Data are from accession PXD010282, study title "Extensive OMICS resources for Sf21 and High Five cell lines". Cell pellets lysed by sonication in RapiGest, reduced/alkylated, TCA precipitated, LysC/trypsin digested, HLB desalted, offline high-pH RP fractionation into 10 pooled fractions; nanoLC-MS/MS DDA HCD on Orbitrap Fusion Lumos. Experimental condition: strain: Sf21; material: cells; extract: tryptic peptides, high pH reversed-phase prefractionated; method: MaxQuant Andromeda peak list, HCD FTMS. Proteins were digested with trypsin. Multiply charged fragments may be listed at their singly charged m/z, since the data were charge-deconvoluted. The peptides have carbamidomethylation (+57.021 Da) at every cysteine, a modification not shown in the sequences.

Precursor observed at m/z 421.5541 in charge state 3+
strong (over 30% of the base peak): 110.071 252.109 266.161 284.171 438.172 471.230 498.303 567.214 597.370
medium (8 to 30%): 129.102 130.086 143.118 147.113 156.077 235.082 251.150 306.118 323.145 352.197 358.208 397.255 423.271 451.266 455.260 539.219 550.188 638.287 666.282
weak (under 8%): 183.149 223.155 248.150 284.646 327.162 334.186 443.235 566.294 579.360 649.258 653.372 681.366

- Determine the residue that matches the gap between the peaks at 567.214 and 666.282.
  Here the gap is 99.068, a match for valine (V) with its residue mass of 99.068.

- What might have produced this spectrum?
  NHADEVVTLHK (prob. 99%)

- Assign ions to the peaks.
  110.071 [Imm-H], 129.102 [y1-H2O], 130.086 [y1-NH3], 147.113 [y1], 223.155 [LH-CO internal], 235.082 [b2-NH3], 251.150 [LH internal], 252.109 [b2], 266.161 [y2-H2O], 284.171 [y2], 306.118 [b3-NH3], 323.145 [b3], 334.186 [TLH-H2O internal], 352.197 [TLH internal], 397.255 [y3], 438.172 [b4], 451.266 [VTLH internal], 498.303 [y4], 539.219 [a5], 550.188 [b5-NH3], 566.294 [y10-NH3++], 567.214 [b5], 579.360 [y5-H2O], 597.370 [y5], 638.287 [a6], 649.258 [b6-NH3], 666.282 [b6]

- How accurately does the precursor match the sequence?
  Using the theoretical m/z of 421.5544, one obtains an error of -0.8 ppm.

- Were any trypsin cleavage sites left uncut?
  Zero.

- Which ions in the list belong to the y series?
  y1, y2, y3, y4 and y5.